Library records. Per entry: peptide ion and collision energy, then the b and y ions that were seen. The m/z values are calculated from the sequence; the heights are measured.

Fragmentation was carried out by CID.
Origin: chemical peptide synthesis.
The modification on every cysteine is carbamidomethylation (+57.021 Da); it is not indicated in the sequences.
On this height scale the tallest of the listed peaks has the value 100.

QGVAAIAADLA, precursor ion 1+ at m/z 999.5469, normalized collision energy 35
picco 356.193: 1 b4+; picco 427.230: 2 b5+; picco 540.314: 10 b6+; picco 573.324: 6 y6+; picco 611.351: 7 b7+;
picco 644.361: 2 y7+; picco 682.388: 10 b8+; picco 715.398: 3 y8+; picco 797.415: 58 b9+; picco 871.488: 2 y10+;
picco 910.499: 100 b10+

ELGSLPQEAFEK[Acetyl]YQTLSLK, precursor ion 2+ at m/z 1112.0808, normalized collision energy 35
picco 347.229: 5 y3+; picco 460.313: 3 y4+; picco 500.271: 3 b5+; picco 561.361: 7 y5+; picco 689.419: 8 y6+;
picco 725.383: 1 b7+; picco 852.483: 17 y7+; picco 854.425: 6 b8+; picco 862.449: 100 y14++; picco 882.428: 1 b15++;
picco 918.991: 14 y15++; picco 925.463: 3 b9+; picco 962.507: 2 y16++; picco 982.486: 2 b17++; picco 991.017: 11 y17++;
picco 1022.588: 14 y8+; picco 1047.560: 1 y18++; picco 1072.531: 3 b10+; picco 1151.631: 19 y9+; picco 1201.573: 2 b11+;
picco 1298.699: 23 y10+; picco 1369.736: 17 y11+; picco 1371.679: 5 b12+; picco 1498.779: 10 y12+; picco 1534.742: 2 b13+;
picco 1626.837: 2 y13+; picco 1662.801: 1 b14+; picco 1723.890: 47 y14+; picco 1836.974: 1 y15+; picco 1876.933: 1 b16+

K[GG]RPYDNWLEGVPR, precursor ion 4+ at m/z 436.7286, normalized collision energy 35
picco 175.119: 3 y1+; picco 214.634: 2 y4++; picco 272.172: 17 y2+; picco 279.156: 3 y5++; picco 335.698: 5 y6++;
picco 358.842: 13 b7+++; picco 371.240: 3 y3+; picco 387.698: 86 b5++; picco 396.537: 33 b8+++; picco 399.246: 3 b2+;
picco 428.262: 43 y4+; picco 428.737: 8 y7++; picco 444.720: 2 b6++; picco 458.558: 5 b10+++; picco 491.581: 7 b11+++;
picco 523.932: 4 b12+++; picco 537.759: 100 b7++; picco 557.304: 60 y5+; picco 594.301: 46 b8++; picco 659.362: 6 b4+;
picco 670.388: 2 y6+; picco 687.333: 13 b10++